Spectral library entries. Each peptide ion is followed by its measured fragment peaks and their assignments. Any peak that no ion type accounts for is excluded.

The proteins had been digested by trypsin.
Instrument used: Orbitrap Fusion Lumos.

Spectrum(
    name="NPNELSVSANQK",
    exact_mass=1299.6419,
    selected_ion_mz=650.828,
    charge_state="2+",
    peaks=[
    (733.383, 100, "y7"),
    (547.282, 79, "y5"),
    (846.466, 58, "y8"),
    (212.102, 43, "b2"),
    (646.349, 36, "y6"),
    (389.213, 29, "y3"),
    (975.506, 29, "y9"),
    (341.145, 27, "int. PNE"),
    (309.118, 25, "b3-NH3"),
    (1186.597, 22, "y11"),
    (438.161, 21, "b4-NH3"),
    (1089.557, 19, "y10"),
    (258.143, 18, "y2-NH3"),
    (195.076, 18, "b2-NH3"),
    (455.184, 17, "b4"),
    (460.250, 16, "y4"),
    (129.102, 16, "y1-H2O"),
    (957.493, 14, "y9-H2O"),
    (147.113, 14, "y1"),
    (372.186, 14, "y3-NH3"),
    (244.091, 13, "int. NE"),
    (184.108, 13, "a2"),
    (1072.523, 13, "y10-NH3"),
    (275.173, 11, "y2"),
    (716.359, 11, "y7-NH3"),
    (568.272, 10, "b5"),
    (530.256, 9, "y5-NH3"),
    (257.160, 8, "y2-H2O"),
    (454.229, 8, "int. PNEL"),
    (308.132, 7, "b3-H2O"),
    (551.251, 7, "b5-NH3"),
    (326.145, 7, "b3"),
    (443.224, 6, "y4-NH3"),
    (243.107, 5, "int. NQ"),
    (216.097, 5, "int. NE-CO"),
    (226.082, 5, "int. NE-H2O"),
    (427.189, 5, "a4"),
    (437.177, 5, "b4-H2O"),
    (130.085, 5, "y1-NH3"),
    (629.322, 4, "y6-NH3"),
    (194.092, 4, "b2-H2O")
]
)
Certainty: firm

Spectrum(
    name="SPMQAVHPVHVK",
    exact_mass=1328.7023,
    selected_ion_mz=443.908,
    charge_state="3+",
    peaks=[
    (579.359, 100, "y5"),
    (110.071, 69, "imm(H)"),
    (157.097, 42, "a2"),
    (716.419, 36, "y6"),
    (129.102, 31, "y1-H2O"),
    (147.113, 30, "y1"),
    (1145.624, 26, "y10"),
    (499.284, 24, "y9-NH3++"),
    (383.243, 23, "y3"),
    (334.188, 22, "int. VHP"),
    (428.194, 21, "int. PMQA"),
    (104.053, 21, "imm(M)"),
    (1242.677, 20, "y11"),
    (130.086, 18, "y1-NH3"),
    (357.156, 17, "int. PMQ"),
    (416.191, 16, "b8-NH3++"),
    (316.130, 16, "b3"),
    (331.142, 15, "int. MQA"),
    (185.092, 13, "b2"),
    (298.118, 13, "b3-H2O"),
    (433.257, 13, "int. VHPV"),
    (246.180, 12, "y2"),
    (527.263, 11, "int. PMQAV"),
    (815.488, 10, "y7"),
    (515.228, 8, "b5"),
    (482.307, 8, "y4")
]
)
Certainty: firm